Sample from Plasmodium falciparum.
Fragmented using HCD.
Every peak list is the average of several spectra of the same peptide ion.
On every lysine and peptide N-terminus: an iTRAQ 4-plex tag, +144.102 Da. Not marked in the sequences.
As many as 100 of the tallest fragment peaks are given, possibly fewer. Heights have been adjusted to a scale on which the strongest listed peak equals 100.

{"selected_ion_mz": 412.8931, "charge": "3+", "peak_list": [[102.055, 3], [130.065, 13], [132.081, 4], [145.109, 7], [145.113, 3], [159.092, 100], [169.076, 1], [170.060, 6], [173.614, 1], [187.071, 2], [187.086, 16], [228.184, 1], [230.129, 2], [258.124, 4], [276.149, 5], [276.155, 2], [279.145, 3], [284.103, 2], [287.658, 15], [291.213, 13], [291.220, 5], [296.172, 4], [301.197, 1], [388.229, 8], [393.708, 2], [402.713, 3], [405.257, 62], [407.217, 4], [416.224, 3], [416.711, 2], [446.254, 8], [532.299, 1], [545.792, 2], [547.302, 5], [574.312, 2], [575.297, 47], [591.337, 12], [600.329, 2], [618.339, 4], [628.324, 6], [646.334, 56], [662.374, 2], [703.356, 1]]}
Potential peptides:
1) MIGEAWNK (very strong, 99%)
Modifications: only the fixed ones; Calculated mass: 1235.6576 Da; Intensity explained: 83%; Cleavages seen: 6 of 7
Annotated peaks: E immonium (102.055); whole tag (145.109); W immonium (159.092); int GE (187.071); int AW-CO (230.129); int AW (258.124); b1 (276.149); y3-NH3(2+) (287.658); y1 (291.213); y3(2+) (296.172); y2-NH3 (388.229); y2 (405.257); prec-NH3(3+) (407.217); b3 (446.254); a4 (547.302); y3-NH3 (574.312); b4 (575.297); y3 (591.337); a5 (618.339); b5-H2O (628.324); b5 (646.334); y4 (662.374)